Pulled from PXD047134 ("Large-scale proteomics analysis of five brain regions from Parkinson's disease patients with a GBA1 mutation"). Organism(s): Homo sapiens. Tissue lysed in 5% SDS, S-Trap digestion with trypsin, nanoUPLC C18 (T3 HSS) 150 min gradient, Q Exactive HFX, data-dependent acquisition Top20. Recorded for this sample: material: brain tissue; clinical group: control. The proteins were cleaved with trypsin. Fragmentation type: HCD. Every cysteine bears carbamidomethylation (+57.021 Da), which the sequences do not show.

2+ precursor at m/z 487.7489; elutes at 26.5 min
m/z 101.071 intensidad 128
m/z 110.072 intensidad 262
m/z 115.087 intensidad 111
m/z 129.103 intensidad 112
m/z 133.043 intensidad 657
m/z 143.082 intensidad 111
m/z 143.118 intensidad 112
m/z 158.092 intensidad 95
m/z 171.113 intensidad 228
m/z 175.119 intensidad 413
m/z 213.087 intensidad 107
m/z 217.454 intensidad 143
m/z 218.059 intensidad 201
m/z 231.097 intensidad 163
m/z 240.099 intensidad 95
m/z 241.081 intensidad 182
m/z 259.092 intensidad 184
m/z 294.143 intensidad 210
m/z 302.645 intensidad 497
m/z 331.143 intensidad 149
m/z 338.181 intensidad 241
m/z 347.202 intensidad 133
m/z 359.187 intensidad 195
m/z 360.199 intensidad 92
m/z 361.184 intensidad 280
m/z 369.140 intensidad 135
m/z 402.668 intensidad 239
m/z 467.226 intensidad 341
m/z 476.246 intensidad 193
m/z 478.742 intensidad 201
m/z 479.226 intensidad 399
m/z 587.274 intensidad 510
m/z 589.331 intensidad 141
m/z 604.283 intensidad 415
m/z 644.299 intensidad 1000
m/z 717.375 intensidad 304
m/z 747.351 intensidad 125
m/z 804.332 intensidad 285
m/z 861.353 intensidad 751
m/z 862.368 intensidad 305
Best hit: QEQLETAR
Probability: 0.99
Runners-up: none close
Molecular formula: C39H67N13O16
Monoisotopic mass: 973.4829 Da
Matched intensity: 16%
Bond coverage: 4 of 7
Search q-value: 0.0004
Protein: Glycerol-3-phosphate dehydrogenase, mitochondrial (GPD2, P43304)
Position in protein: 589-596
Protein's organism: Homo sapiens
Neutral mass: 973.483 Da
Explained peaks: {"a1+": 101.07, "y1-NH3+": 158.09, "y1+": 175.12, "b2-H2O+": 240.10, "b2-NH3+": 241.08, "y3+": 347.20, "b3-NH3+": 369.14, "y4+": 476.25, "precursor-H2O++": 478.74, "y5+": 589.33}
Probably mixed in: LGCGPEGER (2+), giving b2+ 171.11, b3+ 331.14, y3+ 361.18, y5+ 587.27, y6+ 644.30, y7+ 804.33, y8+ 861.35